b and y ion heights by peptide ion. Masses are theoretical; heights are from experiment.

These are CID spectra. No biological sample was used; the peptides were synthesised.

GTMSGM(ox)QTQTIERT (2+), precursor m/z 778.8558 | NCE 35
276.1666 (8) y2
405.2092 (20) y3
518.2933 (12) y4
562.2742 (8) y9 2+
619.3409 (31) y5
634.3010 (10) y11 2+
699.8212 (22) y12 2+
709.2643 (8) b7
719.3267 (41) b13 2+
747.3995 (100) y6
750.3451 (6) y13 2+
810.3121 (6) b8
848.4472 (20) y7
938.3706 (4) b9
976.5058 (12) y8
1039.4183 (4) b10
1123.5413 (4) y9
1152.5023 (8) b11
1180.5626 (10) y10
1267.5947 (6) y11
1281.5449 (4) b12

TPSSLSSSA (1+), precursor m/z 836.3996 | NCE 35
264.1190 (2) y3
286.1397 (3) b3
351.1510 (8) y4
373.1718 (15) b4
464.2351 (10) y5
486.2558 (100) b5
551.2672 (15) y6
573.2878 (93) b6
638.2991 (14) y7
660.3199 (34) b7
735.3519 (17) y8
747.3519 (59) b8

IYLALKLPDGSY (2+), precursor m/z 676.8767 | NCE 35
269.1132 (3) y2
277.1547 (40) b2
326.1347 (2) y3
390.2387 (30) b3
441.1616 (3) y4
461.2758 (41) b4
482.2609 (1) y9 2+
514.3130 (2) b9 2+
538.2144 (69) y5
538.8030 (21) y10 2+
542.8237 (2) b10 2+
574.3599 (55) b5
586.3397 (19) b11 2+
620.3346 (13) y11 2+
651.2985 (33) y6
702.4549 (16) b6
779.3934 (100) y7
815.5389 (66) b7
892.4775 (88) y8
912.5917 (5) b8
963.5146 (78) y9
1027.6187 (6) b9
1076.5986 (89) y10
1084.6401 (6) b10
1171.6721 (12) b11
1239.6620 (3) y11

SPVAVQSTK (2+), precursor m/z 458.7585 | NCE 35
147.1128 (2) y1
185.0921 (18) b2
248.1605 (4) y2
281.6634 (2) y5 2+
284.1605 (30) b3
317.1819 (2) y6 2+
335.1925 (17) y3
355.1976 (30) b4
366.7162 (34) y7 2+
415.2425 (59) y8 2+
463.2511 (2) y4
562.3195 (61) y5
582.3246 (7) b6
633.3566 (100) y6
669.3566 (3) b7
732.4250 (53) y7
770.4043 (2) b8

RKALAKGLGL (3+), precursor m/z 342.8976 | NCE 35
132.1019 (19) y1
143.1053 (15) b2 2+
178.6239 (2) b3 2+
189.1234 (17) y2
235.1659 (17) b4 2+
270.6844 (5) b5 2+
285.2033 (15) b2
334.7319 (12) b6 2+
336.2262 (5) y7 2+
356.2405 (12) b3
363.2427 (15) b7 2+
371.7447 (3) y8 2+
419.7847 (56) b8 2+
448.2954 (100) b9 2+
469.3245 (3) b4
487.3239 (12) y5
540.3616 (5) b5
558.3610 (32) y6
668.4566 (2) b6
671.4450 (2) y7
725.4781 (3) b7

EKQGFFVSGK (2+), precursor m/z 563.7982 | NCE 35
291.1663 (30) y3
386.2034 (20) b3
390.2347 (20) y4
499.2769 (30) y9 2+
537.3031 (30) y5
684.3715 (10) y6
741.3930 (80) y7
869.4516 (100) y8

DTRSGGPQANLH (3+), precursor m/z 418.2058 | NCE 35
156.0768 (7) y1
217.0819 (7) b2
227.6241 (1) y4 2+
269.1608 (4) y2
287.6326 (5) b6 2+
336.1590 (27) b7 2+
340.1797 (77) y6 2+
368.6905 (15) y7 2+
373.1830 (7) b3
383.2037 (29) y3
397.2012 (4) y8 2+
400.1883 (86) b8 2+
435.7068 (25) b9 2+
440.7172 (6) y9 2+
454.2408 (100) y4
460.2150 (3) b4
492.7283 (3) b10 2+
517.2365 (10) b5
518.7678 (25) y10 2+
549.2703 (3) b11 2+
569.2916 (2) y11 2+
574.2579 (62) b6
582.2994 (17) y5
679.3522 (2) y6
799.3693 (1) b8